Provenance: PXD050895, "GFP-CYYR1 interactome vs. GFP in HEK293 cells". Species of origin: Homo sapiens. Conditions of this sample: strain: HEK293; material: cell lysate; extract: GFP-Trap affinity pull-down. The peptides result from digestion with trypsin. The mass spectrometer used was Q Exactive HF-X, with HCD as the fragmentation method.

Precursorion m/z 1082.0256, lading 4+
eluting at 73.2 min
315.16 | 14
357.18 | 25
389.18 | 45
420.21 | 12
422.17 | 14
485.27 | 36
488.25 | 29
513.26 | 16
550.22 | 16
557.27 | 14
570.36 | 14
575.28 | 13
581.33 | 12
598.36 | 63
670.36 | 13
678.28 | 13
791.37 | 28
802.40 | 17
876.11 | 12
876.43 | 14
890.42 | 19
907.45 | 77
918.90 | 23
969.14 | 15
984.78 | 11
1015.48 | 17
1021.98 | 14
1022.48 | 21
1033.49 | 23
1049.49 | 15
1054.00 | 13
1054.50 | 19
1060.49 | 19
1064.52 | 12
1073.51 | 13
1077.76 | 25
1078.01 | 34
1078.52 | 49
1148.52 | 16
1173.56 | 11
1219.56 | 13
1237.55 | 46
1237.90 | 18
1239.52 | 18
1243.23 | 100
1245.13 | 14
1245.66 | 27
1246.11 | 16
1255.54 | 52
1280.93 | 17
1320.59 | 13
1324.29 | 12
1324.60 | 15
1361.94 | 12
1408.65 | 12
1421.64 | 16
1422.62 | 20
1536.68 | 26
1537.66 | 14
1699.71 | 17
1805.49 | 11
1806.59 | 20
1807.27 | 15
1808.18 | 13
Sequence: LKNEIPNSHILDQYRNASNPLAHYDTTADEILQQCDGK (90%)
PTMs: none
Explained intensity: 41%
Cleavages seen: 16 of 37
Source protein: Cystathionine beta-synthase (CBS, P35520)
Taxon: Homo sapiens
Order not shown by the fragments: L1-K2, N3-E4, P6-I10, L11-A22, E30-I31, C35-K38
Fragment matches:
315.16 | 14 [none]
357.18 | 25 [none]
389.18 | 45 [none]
420.21 | 12 [none]
422.17 | 14 [y4]
485.27 | 36 [b4]
488.25 | 29 [none]
513.26 | 16 [none]
550.22 | 16 [y5]
557.27 | 14 [none]
570.36 | 14 [none]
575.28 | 13 [none]
581.33 | 12 [b5-NH3]
598.36 | 63 [b5]
670.36 | 13 [none]
678.28 | 13 [y6]
791.37 | 28 [y7]
802.40 | 17 [none]
876.11 | 12 [b23^3]
876.43 | 14 [none]
890.42 | 19 [none]
907.45 | 77 [none]
918.90 | 23 [y16^2]
969.14 | 15 [none]
984.78 | 11 [none]
1015.48 | 17 [y9-H2O]
1021.98 | 14 [none]
1022.48 | 21 [none]
1033.49 | 23 [y9]
1049.49 | 15 [none]
1054.00 | 13 [none]
1054.50 | 19 [none]
1060.49 | 19 [y28^3]
1064.52 | 12 [none]
1073.51 | 13 [none]
1077.76 | 25 [precursor-NH3^4]
1078.01 | 34 [precursor-NH3^4 isotope]
1078.52 | 49 [none]
1148.52 | 16 [y10]
1173.56 | 11 [none]
1219.56 | 13 [y11]
1237.55 | 46 [none]
1237.90 | 18 [none]
1239.52 | 18 [none]
1243.23 | 100 [y33^3]
1245.13 | 14 [b22^2]
1245.66 | 27 [none]
1246.11 | 16 [none]
1255.54 | 52 [none]
1280.93 | 17 [y34^3]
1320.59 | 13 [y12]
1324.29 | 12 [none]
1324.60 | 15 [none]
1361.94 | 12 [y36^3]
1408.65 | 12 [none]
1421.64 | 16 [y13]
1422.62 | 20 [none]
1536.68 | 26 [y14]
1537.66 | 14 [none]
1699.71 | 17 [y15]
1805.49 | 11 [none]
1806.59 | 20 [none]
1807.27 | 15 [none]
1808.18 | 13 [none]